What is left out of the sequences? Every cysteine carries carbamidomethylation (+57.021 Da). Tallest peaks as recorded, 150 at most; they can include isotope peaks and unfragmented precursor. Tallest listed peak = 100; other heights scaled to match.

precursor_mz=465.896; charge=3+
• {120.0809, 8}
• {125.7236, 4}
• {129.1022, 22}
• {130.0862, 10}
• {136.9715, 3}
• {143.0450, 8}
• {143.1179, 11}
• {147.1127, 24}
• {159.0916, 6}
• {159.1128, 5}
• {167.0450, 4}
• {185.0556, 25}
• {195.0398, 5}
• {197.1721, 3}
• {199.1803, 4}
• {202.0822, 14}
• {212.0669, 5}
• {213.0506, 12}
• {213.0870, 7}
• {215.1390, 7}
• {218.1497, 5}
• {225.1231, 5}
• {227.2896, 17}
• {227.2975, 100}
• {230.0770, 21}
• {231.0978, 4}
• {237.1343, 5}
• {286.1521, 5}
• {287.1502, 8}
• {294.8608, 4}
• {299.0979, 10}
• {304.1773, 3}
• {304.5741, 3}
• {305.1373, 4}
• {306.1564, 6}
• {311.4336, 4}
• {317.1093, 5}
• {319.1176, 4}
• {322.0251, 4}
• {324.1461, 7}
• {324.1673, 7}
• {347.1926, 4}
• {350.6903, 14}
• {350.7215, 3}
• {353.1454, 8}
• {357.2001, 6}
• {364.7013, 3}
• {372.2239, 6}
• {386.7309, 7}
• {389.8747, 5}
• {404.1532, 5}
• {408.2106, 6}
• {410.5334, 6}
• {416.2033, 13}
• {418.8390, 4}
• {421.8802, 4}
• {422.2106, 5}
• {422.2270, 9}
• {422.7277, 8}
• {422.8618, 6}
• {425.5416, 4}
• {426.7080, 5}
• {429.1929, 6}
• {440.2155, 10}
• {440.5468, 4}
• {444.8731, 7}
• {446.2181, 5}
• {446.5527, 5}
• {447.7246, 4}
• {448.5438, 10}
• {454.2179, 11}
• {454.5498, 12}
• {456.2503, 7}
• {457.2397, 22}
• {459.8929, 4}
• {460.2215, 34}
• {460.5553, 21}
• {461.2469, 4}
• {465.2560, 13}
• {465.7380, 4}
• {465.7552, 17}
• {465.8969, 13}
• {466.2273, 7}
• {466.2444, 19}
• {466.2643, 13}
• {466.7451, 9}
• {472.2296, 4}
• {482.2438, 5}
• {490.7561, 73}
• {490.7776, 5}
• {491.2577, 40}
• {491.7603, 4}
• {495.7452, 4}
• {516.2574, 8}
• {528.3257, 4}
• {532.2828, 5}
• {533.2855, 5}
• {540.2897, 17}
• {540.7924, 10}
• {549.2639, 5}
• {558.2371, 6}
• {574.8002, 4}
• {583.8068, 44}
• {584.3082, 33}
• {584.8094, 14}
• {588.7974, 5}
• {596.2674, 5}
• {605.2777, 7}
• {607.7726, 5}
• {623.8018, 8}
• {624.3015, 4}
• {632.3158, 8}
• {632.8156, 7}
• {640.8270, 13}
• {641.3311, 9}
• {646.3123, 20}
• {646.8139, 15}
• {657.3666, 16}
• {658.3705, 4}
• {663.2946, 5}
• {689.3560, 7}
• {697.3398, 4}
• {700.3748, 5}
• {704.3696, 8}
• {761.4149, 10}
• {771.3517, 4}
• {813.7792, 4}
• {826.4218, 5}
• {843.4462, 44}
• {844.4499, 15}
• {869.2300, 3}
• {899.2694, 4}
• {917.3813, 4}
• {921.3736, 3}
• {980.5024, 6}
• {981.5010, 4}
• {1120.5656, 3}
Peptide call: DNSVHWERPQK
Certainty: fairly high, 90%
Also possible: n/a
Mods: none | Molecular formula: C60H90N20O19 | Monoisotopic mass: 1394.6691 Da | Matched intensity: 47% | Cleavages seen: 9 of 10 | Order taken from the database: P9-Q10
What each peak is:
m/z 129.1022: y1-H2O
m/z 130.0862: y1-NH3
m/z 147.1127: y1
m/z 159.0916: Imm-W
m/z 202.0822: a2
m/z 212.0669: b2-H2O
m/z 213.0506: b2-NH3
m/z 230.0770: b2
m/z 299.0979: b3-H2O
m/z 306.1564: int(SVH-H2O)
m/z 317.1093: b3
m/z 324.1673: int(SVH)
m/z 372.2239: y3
m/z 422.2270: y6++
m/z 422.7277: y6++ 13C
m/z 454.2179: int(WER-H2O)
m/z 459.8929: precursor-H2O+++
m/z 460.2215: precursor-NH3+++
m/z 460.5553: precursor-NH3+++ 13C
m/z 465.8969: precursor+++
m/z 466.2273: precursor+++ 13C
m/z 472.2296: int(WER)
m/z 482.2438: y7-NH3++
m/z 490.7561: y7++
m/z 491.2577: y7++ 13C
m/z 491.7603: y7++ 13C2
m/z 528.3257: y4
m/z 540.2897: y8++
m/z 540.7924: y8++ 13C
m/z 574.8002: y9-H2O++
m/z 583.8068: y9++
m/z 584.3082: y9++ 13C
m/z 584.8094: y9++ 13C2
m/z 632.3158: y10-NH3++
m/z 632.8156: y10-NH3++ 13C
m/z 640.8270: y10++
m/z 641.3311: y10++ 13C
m/z 657.3666: y5
m/z 658.3705: y5 13C
m/z 826.4218: y6-NH3
m/z 843.4462: y6
m/z 844.4499: y6 13C
m/z 980.5024: y7
m/z 981.5010: y7 13C
Likely also present: FRPDM(+15.99)EEEEAK (3+, m/z 466.21): y2 218.1497, b2 304.1773, y3 347.1926, b4 516.2574, y5 605.2777, b5 663.2946, b7 921.3736

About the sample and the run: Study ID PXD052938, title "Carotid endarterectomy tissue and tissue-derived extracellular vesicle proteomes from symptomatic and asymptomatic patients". Sample from Homo sapiens. The enzyme used for digestion was trypsin. Instrument: Orbitrap Exploris 480 (fragmentation by HCD).